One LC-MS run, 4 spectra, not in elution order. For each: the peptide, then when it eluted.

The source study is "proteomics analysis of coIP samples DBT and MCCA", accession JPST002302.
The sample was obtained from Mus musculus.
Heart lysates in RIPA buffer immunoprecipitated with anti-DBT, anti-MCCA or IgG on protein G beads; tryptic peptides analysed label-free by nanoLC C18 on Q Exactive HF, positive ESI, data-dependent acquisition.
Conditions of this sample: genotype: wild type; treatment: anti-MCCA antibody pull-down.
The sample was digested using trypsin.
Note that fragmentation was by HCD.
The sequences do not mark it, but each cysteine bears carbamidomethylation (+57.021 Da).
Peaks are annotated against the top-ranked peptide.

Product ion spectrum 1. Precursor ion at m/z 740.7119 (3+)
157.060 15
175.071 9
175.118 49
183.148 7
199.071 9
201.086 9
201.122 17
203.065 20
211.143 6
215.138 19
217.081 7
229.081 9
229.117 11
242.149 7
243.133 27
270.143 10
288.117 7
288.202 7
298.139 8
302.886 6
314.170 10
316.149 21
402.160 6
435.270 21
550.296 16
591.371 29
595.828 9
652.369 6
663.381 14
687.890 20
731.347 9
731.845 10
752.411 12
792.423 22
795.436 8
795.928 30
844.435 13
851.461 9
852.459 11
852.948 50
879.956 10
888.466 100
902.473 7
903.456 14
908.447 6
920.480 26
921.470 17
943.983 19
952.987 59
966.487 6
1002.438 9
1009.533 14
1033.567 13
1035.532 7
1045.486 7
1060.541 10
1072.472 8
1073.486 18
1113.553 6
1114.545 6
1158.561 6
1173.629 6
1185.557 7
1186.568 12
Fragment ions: y(1) at 175.118; y(4) at 591.371; y(9)^2 at 595.828; y(10)^2 at 652.369; y(11)^2 at 687.890; y(12)^2 at 752.411; y(13)^2 at 795.928; y(14)^2 at 852.948; y(15)^2 at 888.466; y(16)^2 at 952.987; y(17)^2 at 1009.533; b(2) at 203.065; b(3) at 316.149; y(8)-NH3 at 1060.541; y(9)-NH3 at 1173.629; y(14)-NH3^2 at 844.435; y(15)-NH3^2 at 879.956; y(16)-H2O^2 at 943.983; b(3)-H2O at 298.139; a(2) at 175.071; int. SE-H2O at 199.071; int. EA at 201.086; int. DL-CO at 201.122; int. LE-CO at 215.138; int. SE at 217.081; int. DL at 229.117; int. LE at 243.133; int. SEA at 288.117; int. LEA at 314.170; int. EANS at 402.160
What it could be:
#1 SDLEANSEALIQ[+0.9840]EIDFLRR [90%]
RT (min): 37.5

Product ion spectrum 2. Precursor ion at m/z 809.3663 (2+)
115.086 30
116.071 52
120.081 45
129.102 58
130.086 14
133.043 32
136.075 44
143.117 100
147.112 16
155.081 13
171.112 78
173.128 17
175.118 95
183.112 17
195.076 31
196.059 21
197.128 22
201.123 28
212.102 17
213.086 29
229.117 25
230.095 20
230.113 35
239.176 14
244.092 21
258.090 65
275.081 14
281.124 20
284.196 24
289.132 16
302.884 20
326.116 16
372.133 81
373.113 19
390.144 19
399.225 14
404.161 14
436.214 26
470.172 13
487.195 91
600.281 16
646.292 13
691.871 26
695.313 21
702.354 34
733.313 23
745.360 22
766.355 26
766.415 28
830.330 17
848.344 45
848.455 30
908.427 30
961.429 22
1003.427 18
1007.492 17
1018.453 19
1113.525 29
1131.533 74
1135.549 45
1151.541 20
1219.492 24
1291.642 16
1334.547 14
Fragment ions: y(1) at 116.071; y(2) at 230.113; y(3) at 390.144; y(4) at 487.195; y(5) at 600.281; y(8) at 1003.427; y(10) at 1219.492; y(11) at 1334.547; b(2) at 171.112; b(3) at 284.196; b(4) at 399.225; b(9) at 1018.453; b(10) at 1131.533; y(2)-H2O at 212.102; y(2)-NH3 at 213.086; y(3)-H2O at 372.133; y(3)-NH3 at 373.113; y(4)-NH3 at 470.172; b(10)-H2O at 1113.525; a(2) at 143.117; int. DCK at 404.161; immonium C(cam) at 133.043
What it could be:
#1 GLLDSEDCKLPCNP [99%]
RT (min): 22.0

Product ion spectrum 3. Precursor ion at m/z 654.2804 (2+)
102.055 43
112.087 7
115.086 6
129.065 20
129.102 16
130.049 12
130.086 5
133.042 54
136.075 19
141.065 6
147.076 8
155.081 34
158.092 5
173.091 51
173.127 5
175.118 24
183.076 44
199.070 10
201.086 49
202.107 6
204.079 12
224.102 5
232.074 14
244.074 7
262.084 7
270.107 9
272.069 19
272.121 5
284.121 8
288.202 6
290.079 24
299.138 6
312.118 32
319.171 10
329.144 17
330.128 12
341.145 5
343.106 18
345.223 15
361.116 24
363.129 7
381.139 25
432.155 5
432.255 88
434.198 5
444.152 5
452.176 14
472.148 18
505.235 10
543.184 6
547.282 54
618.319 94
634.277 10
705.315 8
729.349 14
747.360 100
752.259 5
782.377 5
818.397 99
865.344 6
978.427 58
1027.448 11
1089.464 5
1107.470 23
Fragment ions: y(2) at 288.202; y(3) at 345.223; y(4) at 432.255; y(5) at 547.282; y(6) at 618.319; y(7) at 747.360; y(8) at 818.397; y(9) at 978.427; y(10) at 1107.470; b(2) at 201.086; b(3) at 330.128; y(7)-H2O at 729.349; y(10)-H2O at 1089.464; b(2)-H2O at 183.076; b(3)-H2O at 312.118; b(4)-H2O at 472.148; b(5)-H2O at 543.184; a(1) at 102.055; a(2) at 173.091; int. CA-CO at 204.079; int. CA at 232.074; int. EC-CO at 262.084; int. EC-H2O at 272.069; int. AEA at 272.121; int. EC at 290.079; int. AEC-H2O at 343.106; int. AEC at 361.116; int. AECA at 432.155; immonium R-NH3 at 112.087; immonium C(cam) at 133.042
What it could be:
#1 EAECAEADSGRL [99%]
RT (min): 10.6

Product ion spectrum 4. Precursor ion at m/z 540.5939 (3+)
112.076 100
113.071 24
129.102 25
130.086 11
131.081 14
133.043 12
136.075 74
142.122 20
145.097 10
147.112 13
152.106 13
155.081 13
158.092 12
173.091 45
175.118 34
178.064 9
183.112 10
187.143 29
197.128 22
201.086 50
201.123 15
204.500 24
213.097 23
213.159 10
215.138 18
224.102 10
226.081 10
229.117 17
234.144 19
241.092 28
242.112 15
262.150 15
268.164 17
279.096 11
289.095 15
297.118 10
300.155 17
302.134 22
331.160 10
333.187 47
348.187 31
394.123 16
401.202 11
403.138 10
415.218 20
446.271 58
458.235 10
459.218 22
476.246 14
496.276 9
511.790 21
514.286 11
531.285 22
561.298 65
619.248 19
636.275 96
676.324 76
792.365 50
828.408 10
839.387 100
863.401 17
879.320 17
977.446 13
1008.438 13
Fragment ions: y(1) at 147.112; y(2) at 234.144; y(3) at 348.187; y(4) at 476.246; y(5) at 636.275; y(6) at 792.365; y(7) at 863.401; y(8) at 977.446; b(2) at 215.138; b(4) at 415.218; b(5) at 514.286; b(8) at 828.408; y(1)-H2O at 129.102; y(1)-NH3 at 130.086; y(3)-NH3 at 331.160; y(4)-H2O at 458.235; y(4)-NH3 at 459.218; y(5)-NH3 at 619.248; b(2)-H2O at 197.128; b(3)-H2O at 268.164; b(5)-H2O at 496.276; a(2) at 187.143; int. AEV at 300.155; int. TAE at 302.134; int. TAEV at 401.202; int. CQN at 403.138; immonium C(cam) at 133.043
What it could be:
#1 LTAEVENAK[+27.9949]CQNSK [90%]
RT (min): 11.2